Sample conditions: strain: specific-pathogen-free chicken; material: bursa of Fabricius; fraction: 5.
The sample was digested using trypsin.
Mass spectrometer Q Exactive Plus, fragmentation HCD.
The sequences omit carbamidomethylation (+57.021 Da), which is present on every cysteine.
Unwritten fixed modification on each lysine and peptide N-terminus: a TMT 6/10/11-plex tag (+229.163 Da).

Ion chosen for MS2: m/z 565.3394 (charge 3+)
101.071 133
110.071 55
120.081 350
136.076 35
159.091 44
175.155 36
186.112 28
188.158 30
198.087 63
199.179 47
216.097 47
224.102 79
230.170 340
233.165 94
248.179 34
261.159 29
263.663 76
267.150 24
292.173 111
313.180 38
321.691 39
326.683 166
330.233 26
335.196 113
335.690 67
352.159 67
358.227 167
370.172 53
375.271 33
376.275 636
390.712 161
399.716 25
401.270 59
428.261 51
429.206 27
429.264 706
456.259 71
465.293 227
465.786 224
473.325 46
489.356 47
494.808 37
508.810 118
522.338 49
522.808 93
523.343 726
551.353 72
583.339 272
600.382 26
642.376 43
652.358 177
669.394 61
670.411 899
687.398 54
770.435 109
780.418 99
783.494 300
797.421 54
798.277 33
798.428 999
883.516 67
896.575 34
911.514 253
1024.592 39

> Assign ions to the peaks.
immonium Q = 101.071, immonium F = 120.081, int(SQ-18) = 198.087, int(SQ) = 216.097, whole tag = 230.170, int(IF-28) = 233.165, int(IF) = 261.159, a1 = 330.233, b1 = 358.227, int(PGSQ) = 370.172, y1 = 376.275, a2 = 401.270, b2 = 429.264, y2 = 523.343, b4 = 583.339, b5-18 = 652.358, y3 = 670.411, a6 = 770.435, b6-18 = 780.418, y4 = 783.494, b6 = 798.428, a7 = 883.516, y5 = 896.575, b7 = 911.514, b8 = 1024.592

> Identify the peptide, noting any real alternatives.
1) QAPGSQIIFFK (confidence 99%)

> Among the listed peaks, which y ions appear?
y1, y2, y3, y4 and y5.